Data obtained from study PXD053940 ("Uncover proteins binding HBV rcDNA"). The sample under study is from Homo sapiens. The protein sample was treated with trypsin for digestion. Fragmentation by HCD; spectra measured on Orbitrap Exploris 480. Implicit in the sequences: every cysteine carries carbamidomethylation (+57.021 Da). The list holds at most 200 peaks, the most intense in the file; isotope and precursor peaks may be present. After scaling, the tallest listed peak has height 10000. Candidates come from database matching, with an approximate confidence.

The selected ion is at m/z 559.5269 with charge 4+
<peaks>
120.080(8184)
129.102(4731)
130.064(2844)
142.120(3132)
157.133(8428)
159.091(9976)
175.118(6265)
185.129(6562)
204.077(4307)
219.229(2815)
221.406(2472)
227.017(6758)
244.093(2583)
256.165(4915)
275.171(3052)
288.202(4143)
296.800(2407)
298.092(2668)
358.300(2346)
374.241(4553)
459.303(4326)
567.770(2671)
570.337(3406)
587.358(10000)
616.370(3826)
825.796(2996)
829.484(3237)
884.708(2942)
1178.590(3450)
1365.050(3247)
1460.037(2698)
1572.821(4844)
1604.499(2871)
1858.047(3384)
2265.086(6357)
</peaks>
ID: ENDKQETWMLMELQK[Carbamyl]IR [tentative, 40%]
Neutral mass: 2234.078 Da
Peak assignments: 175.118 y1 | 288.202 y2 | 459.303 y3 | 587.358 y4 | 829.484 y6 | 244.093 b2 | 570.337 y4-NH3 | 159.091 imm. W